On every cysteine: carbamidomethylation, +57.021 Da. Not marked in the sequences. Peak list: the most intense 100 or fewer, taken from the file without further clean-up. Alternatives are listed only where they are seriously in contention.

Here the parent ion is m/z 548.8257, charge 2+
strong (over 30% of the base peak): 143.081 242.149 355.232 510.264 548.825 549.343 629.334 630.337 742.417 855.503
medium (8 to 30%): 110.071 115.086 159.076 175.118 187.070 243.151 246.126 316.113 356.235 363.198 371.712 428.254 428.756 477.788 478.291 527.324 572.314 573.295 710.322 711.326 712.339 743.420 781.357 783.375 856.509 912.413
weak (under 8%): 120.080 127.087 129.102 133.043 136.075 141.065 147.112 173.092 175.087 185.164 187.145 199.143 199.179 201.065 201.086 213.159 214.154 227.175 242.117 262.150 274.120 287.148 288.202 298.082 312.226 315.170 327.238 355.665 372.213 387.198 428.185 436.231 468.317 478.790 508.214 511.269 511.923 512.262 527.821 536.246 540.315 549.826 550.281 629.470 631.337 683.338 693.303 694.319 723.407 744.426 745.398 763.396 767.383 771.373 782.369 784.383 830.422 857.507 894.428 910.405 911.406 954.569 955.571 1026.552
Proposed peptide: [Carbamyl]-VVLIGGKPDR
Reliability: probable, 85%
Could also be: other (unlikely, 15%)
PTMs: carbamylation on the N-terminus
Formula: C48H85N15O14
Calculated monoisotopic mass: 1095.6400 Da
Mass error: -2.9 ppm
Share of listed intensity explained: 61%
Backbone bonds with an ion: 7 of 9
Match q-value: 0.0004
Protein: Heterogeneous nuclear ribonucleoprotein K (HNRNPK, P61978)
Position in protein: 192-201
Taxon: Homo sapiens
Precursor neutral mass: 1095.637 Da
Peak assignments: 629.334 [y6], 242.149 [b2], 742.417 [y7], 355.232 [b3], 548.825 [p^2], 855.503 [y8], 630.337 [y6 13C], 143.081 [b1], 743.420 [y7 13C], 428.254 [y8^2], 477.788 [y9^2], 175.118 [y1], 856.509 [y8 13C], 371.712 [y7^2], 572.314 [y5], 115.086 [a1], 363.198 [y7-NH3^2], 356.235 [b3 13C], 478.291 [y9^2 13C], 243.151 [b2 13C], 428.756 [y8^2 13C], 387.198 [y3], 372.213 [y7^2 13C], 954.569 [y9], 199.179 [internal LI-CO], 631.337 [y6 13C2], 315.170 [y6^2], 744.426 [y7 13C2], 213.159 [internal VL], 540.315 [p-NH3^2], 955.571 [y9 13C], 468.317 [b4], 185.164 [internal VL-CO], 214.154 [a2], 857.507 [y8 13C2], 227.175 [internal LI], 478.790 [y9^2 13C2], 327.238 [a3]

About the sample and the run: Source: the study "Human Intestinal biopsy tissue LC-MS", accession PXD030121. Sample organism: Homo sapiens. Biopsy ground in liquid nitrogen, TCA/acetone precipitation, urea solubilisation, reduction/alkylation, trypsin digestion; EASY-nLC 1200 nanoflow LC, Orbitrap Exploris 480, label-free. Sample conditions: material: colon biopsy tissue; clinical group: severe ulcerative colitis; treatment: none (no infliximab history). Peptides were generated by digestion with trypsin. Setup: Orbitrap Exploris 480, HCD.